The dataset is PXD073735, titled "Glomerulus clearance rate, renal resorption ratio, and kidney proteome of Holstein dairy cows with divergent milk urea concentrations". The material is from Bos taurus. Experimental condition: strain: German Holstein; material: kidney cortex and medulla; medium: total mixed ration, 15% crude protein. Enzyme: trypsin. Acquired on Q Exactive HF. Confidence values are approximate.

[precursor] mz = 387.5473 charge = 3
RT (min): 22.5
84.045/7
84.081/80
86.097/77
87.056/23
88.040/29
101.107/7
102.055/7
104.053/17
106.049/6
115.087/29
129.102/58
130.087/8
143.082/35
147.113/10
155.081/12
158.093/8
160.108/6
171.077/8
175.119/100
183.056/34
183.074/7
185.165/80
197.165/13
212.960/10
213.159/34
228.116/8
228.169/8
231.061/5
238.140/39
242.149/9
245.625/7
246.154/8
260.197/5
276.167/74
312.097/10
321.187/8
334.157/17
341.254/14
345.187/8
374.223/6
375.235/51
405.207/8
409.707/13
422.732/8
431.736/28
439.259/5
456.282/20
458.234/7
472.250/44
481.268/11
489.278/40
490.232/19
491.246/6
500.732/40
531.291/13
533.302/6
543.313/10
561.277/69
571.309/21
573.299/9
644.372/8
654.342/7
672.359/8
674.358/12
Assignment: KVIDDTNVTR (99%)
Modifications: none
Molecular formula: C48H85N15O18
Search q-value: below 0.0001
Organism: Bos taurus
Residues the ladder does not order: K1-V2
Assigned peaks:
* 175.119 = y1
* 276.167 = y2
* 375.235 = y3
* 489.278 = y4
* 228.169 = b2
* 341.254 = b3
* 456.282 = b4
* 571.309 = b5
* 672.359 = b6
* 158.093 = y1-NH3
* 472.250 = y4-NH3
* 573.299 = y5-NH3
* 458.234 = y8-H2O^2
* 439.259 = b4-NH3
* 654.342 = b6-H2O
* 101.107 = a1
* 543.313 = a5
* 84.081 = imm(K-NH3)
* 86.097 = imm(L/I)
* 87.056 = imm(N)
* 88.040 = imm(D)